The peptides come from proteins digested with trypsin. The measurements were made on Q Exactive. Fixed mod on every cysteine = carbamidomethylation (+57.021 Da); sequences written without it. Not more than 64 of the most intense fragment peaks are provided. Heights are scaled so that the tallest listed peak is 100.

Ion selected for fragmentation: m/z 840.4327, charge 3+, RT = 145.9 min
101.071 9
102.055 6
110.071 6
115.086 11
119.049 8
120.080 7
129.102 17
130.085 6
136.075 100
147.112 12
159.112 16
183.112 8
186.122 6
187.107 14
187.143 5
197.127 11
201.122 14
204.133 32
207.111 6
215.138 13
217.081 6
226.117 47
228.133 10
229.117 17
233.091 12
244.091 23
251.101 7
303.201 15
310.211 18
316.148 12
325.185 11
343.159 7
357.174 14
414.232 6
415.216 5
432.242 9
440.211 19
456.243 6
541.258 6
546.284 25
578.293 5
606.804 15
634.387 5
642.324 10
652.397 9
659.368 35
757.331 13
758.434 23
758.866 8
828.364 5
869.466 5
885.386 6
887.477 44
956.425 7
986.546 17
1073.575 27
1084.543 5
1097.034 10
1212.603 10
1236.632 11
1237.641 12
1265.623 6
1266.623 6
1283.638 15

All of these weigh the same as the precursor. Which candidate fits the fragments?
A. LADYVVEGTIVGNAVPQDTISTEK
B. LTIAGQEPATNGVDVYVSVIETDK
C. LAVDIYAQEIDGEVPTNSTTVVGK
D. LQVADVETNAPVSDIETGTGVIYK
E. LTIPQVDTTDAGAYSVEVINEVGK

Select E (LTIPQVDTTDAGAYSVEVINEVGK). Matched b and y ions per candidate: 1 for A, 2 for B, 3 for C, 2 for D and 16 for E.

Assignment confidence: 0.99
Assignments: 101.071 (immonium Q); 102.055 (immonium E); 129.102 (y1-H2O); 130.085 (y1-NH3); 136.075 (immonium Y); 147.112 (y1); 186.122 (y2-H2O); 187.107 (y2-NH3); 187.143 (a2); 197.127 (b2-H2O); 201.122 (internal-VE-CO); 204.133 (y2); 215.138 (b2); 217.081 (internal-DT); 226.117 (internal-PQ); 228.133 (internal-QV); 229.117 (internal-VE); 233.091 (internal-YS-H2O); 244.091 (internal-NE); 251.101 (internal-YS); 303.201 (y3); 310.211 (b3-H2O); 316.148 (internal-VDT); 325.185 (internal-PQV); 343.159 (internal-QVD); 357.174 (internal-INE); 414.232 (y4-H2O); 415.216 (y4-NH3); 432.242 (y4); 440.211 (internal-PQVD); 456.243 (internal-EVIN); 541.258 (internal-PQVDT); 546.284 (y5); 634.387 (b6-H2O); 652.397 (b6); 659.368 (y6); 758.434 (y7); 869.466 (y8-H2O); 887.477 (y8); 986.546 (y9); 1073.575 (y10); 1084.543 (b10); 1212.603 (b12); 1236.632 (y11); 1237.641 (y11 M+1); 1265.623 (b13-H2O); 1266.623 (b13-NH3); 1283.638 (b13)